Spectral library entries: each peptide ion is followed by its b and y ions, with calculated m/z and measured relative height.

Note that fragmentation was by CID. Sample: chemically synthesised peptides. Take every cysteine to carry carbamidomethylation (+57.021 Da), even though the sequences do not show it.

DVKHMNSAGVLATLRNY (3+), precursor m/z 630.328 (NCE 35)
182.081=1 = y1
215.103=2 = b2
283.158=2 = y4²⁺
296.124=10 = y2
306.152=1 = b5²⁺
333.682=1 = y5²⁺
343.198=1 = b3
363.174=1 = b6²⁺
369.201=2 = y6²⁺
425.743=5 = y7²⁺
442.208=19 = b8²⁺
452.225=22 = y3
470.719=5 = b9²⁺
475.277=1 = y8²⁺
480.257=2 = b4
520.253=39 = b10²⁺
539.306=6 = y10²⁺
565.309=24 = y4
576.795=93 = b11²⁺
582.822=1 = y11²⁺
611.297=8 = b5
612.314=96 = b12²⁺
662.838=29 = b13²⁺
666.357=52 = y5
705.364=2 = y13²⁺
719.380=32 = b14²⁺
725.340=5 = b6
737.394=63 = y6
773.893=4 = y14²⁺
797.430=100 = b15²⁺
812.372=2 = b7
837.941=2 = y15²⁺
850.478=34 = y7
854.452=52 = b16²⁺
883.409=3 = b8
887.475=1 = y16²⁺
940.431=3 = b9
949.547=2 = y8
1006.568=6 = y9
1039.499=9 = b10
1077.605=1 = y10
1152.583=1 = b11
1164.637=1 = y11
1223.620=1 = b12
1324.668=1 = b13
1437.752=1 = b14

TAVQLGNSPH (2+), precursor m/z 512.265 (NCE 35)
156.077=7 = y1
173.092=15 = b2
253.130=32 = y2
256.117=1 = y5²⁺
272.160=25 = b3
312.659=1 = y6²⁺
340.162=26 = y3
376.688=13 = y7²⁺
400.219=23 = b4
426.222=100 = y8²⁺
454.204=16 = y4
461.741=3 = y9²⁺
570.325=9 = b6
624.310=85 = y6
684.367=13 = b7
752.369=59 = y7
771.400=6 = b8
851.437=23 = y8
868.452=1 = b9
922.474=1 = y9

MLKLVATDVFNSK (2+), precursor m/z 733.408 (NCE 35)
234.145=2 = y2
245.132=2 = b2
348.188=7 = y3
355.179=3 = y6²⁺
373.227=10 = b3
441.222=1 = y8²⁺
486.283=54 = b9²⁺
486.311=54 = b4
495.256=14 = y4
547.298=2 = y10²⁺
585.379=56 = b5
594.325=20 = y5
611.346=62 = y11²⁺
656.416=24 = b6
660.355=3 = b12²⁺
667.888=7 = y12²⁺
709.352=20 = y6
757.464=10 = b7
810.399=37 = y7
872.491=15 = b8
881.436=100 = y8
971.559=6 = b9
980.505=98 = y9
1093.589=61 = y10
1118.628=6 = b10
1221.684=4 = y11
1232.671=7 = b11
1319.703=8 = b12
1334.768=1 = y12

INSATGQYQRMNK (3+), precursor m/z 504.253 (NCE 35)
147.113=2 = y1
228.134=16 = b2
274.652=3 = y4²⁺
315.166=5 = b3
386.203=5 = b4
392.196=2 = y3
420.213=7 = y6²⁺
484.243=12 = y7²⁺
487.251=23 = b5
512.753=9 = y8²⁺
544.273=11 = b6
548.297=1 = y4
560.281=2 = b10²⁺
563.277=26 = y9²⁺
598.796=18 = y10²⁺
625.801=9 = b11²⁺
642.312=100 = y11²⁺
672.331=2 = b7
676.356=2 = y5
699.333=41 = y12²⁺
835.394=1 = b8
839.419=1 = y6
1024.499=1 = y8
1196.584=1 = y10

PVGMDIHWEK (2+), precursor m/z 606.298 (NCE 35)
197.128=7 = b2
254.150=6 = b3
276.155=6 = y2
375.684=4 = b7²⁺
385.190=5 = b4
414.206=9 = y6²⁺
462.235=23 = y3
468.723=6 = b8²⁺
479.726=3 = y7²⁺
500.217=29 = b5
508.237=21 = y8²⁺
533.245=24 = b9²⁺
557.771=26 = y9²⁺
599.294=29 = y4
613.301=4 = b6
712.378=24 = y5
750.360=18 = b7
827.405=22 = y6
936.440=15 = b8
958.445=6 = y7
1015.467=100 = y8
1065.482=23 = b9
1114.535=6 = y9

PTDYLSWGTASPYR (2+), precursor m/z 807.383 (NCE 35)
314.135=16 = b3
338.182=1 = y2
376.190=1 = y7²⁺
435.235=27 = y3
469.230=1 = y8²⁺
477.198=18 = b4
522.267=43 = y4
569.288=3 = y10²⁺
590.282=22 = b5
593.304=19 = y5
677.314=13 = b6
694.352=18 = y6
708.333=1 = y12²⁺
751.373=81 = y7
758.857=1 = y13²⁺
863.393=11 = b7
920.415=6 = b8
937.453=47 = y8
1021.463=3 = b9
1024.485=100 = y9
1092.500=13 = b10
1137.569=28 = y10
1179.532=9 = b11
1276.584=1 = b12
1300.632=9 = y11
1415.659=12 = y12
1439.648=2 = b13
1516.707=3 = y13

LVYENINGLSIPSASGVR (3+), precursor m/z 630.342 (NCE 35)
213.160=6 = b2
245.143=1 = y5²⁺
274.187=1 = y2
331.209=2 = y3
337.185=11 = y7²⁺
376.223=4 = b3
393.727=4 = y8²⁺
418.241=2 = y4
437.243=5 = y9²⁺
489.278=3 = y5
493.785=2 = y10²⁺
505.266=4 = b4
522.296=3 = y11²⁺
576.310=5 = y6
579.317=9 = y12²⁺
619.309=23 = b5
635.859=1 = y13²⁺
673.363=100 = y7
692.881=12 = y14²⁺
732.393=8 = b6
757.402=15 = y15²⁺
846.436=4 = b7
873.479=18 = y9
888.468=6 = y17²⁺
903.457=8 = b8
986.563=2 = y10
1016.541=7 = b9
1043.584=1 = y11
1103.573=9 = b10
1157.627=1 = y12
1216.657=4 = b11
1270.711=1 = y13
1513.797=1 = y15

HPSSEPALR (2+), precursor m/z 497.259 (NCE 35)
175.119=5 = y1
205.095=1 = b4²⁺
228.650=1 = y4²⁺
235.119=87 = b2
288.203=1 = y2
293.171=1 = y5²⁺
318.143=2 = b6²⁺
322.151=2 = b3
336.687=1 = y6²⁺
353.661=1 = b7²⁺
359.240=1 = y3
380.203=1 = y7²⁺
409.183=2 = b4
410.203=2 = b8²⁺
428.730=100 = y8²⁺
456.293=19 = y4
538.226=5 = b5
585.336=3 = y5
635.278=2 = b6
672.367=15 = y6
706.315=1 = b7
759.400=90 = y7
819.400=2 = b8
856.452=30 = y8